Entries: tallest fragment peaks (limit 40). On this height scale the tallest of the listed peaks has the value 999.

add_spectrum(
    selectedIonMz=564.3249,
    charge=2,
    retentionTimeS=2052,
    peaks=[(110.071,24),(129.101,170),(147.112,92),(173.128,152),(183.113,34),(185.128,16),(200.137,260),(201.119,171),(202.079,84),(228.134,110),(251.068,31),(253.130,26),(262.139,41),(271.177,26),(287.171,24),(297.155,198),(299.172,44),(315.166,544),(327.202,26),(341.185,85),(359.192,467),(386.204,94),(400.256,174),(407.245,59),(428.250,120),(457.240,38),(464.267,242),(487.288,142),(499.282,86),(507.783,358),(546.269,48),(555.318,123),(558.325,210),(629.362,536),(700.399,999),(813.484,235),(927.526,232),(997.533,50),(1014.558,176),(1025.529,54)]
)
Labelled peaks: y1-18 (129.101), y1 (147.112), a2 (173.128), b2-18 (183.113), int. LA (185.128), int. AK (200.137), int. NL (228.134), y2 (262.139), int. AAK (271.177), a3 (287.171), b3-18 (297.155), int. NLA (299.172), b3 (315.166), int. LAAA (327.202), y3-18 (341.185), y3 (359.192), int. SNLA (386.204), a4 (400.256), y8^2 (407.245), b4 (428.250), y9^2 (464.267), y4 (487.288), y10^2 (507.783), precursor-18^2 (555.318), y5 (558.325), y6 (629.362), y7 (700.399), y8 (813.484), y9 (927.526), y10-17 (997.533), y10 (1014.558)
Candidate peptides:
1. LSNLAAAKPDK, very high
Elemental formula: C49H86N14O16
Error: +0.6 ppm
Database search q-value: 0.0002
Neutral mass: 1126.635 Da

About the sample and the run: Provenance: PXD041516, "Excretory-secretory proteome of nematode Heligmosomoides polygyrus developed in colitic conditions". The sample was sourced from Heligmosomoides polygyrus bakeri. Recorded for this sample: material: excretory-secretory products; time: L4 stage (6 days post infection). Peptides were generated by digestion with trypsin. Acquisition was done on LTQ Orbitrap Elite.